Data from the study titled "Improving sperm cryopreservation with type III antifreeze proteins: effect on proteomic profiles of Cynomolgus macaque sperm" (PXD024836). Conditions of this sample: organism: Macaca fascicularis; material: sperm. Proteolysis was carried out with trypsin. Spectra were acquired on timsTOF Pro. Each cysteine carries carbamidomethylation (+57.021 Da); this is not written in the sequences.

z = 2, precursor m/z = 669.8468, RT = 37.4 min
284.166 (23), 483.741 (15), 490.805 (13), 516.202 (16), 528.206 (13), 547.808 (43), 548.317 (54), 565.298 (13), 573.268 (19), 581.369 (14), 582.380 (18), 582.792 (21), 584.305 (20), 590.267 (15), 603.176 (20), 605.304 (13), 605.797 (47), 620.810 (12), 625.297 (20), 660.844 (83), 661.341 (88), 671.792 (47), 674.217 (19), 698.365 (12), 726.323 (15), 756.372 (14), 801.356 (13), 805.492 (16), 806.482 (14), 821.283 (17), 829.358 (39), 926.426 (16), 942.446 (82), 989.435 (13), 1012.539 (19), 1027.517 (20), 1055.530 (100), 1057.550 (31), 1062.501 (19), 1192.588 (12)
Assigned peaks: 581.369 y(5); 516.202 b(4); 829.358 b(7); 942.446 b(8); 1055.530 b(9); 1192.588 b(10); 805.492 y(7)-H2O; 660.844 parent-H2O^2; 661.341 parent-NH3^2
Leading candidate: EDDRIEALLHK - 99%
PTMs: none; Chemical formula: C57H95N17O20; Calculated mass: 1337.6939 Da; Precursor mass error: -11.1 ppm; Explained intensity: 41%; Observed mass: 1337.679 Da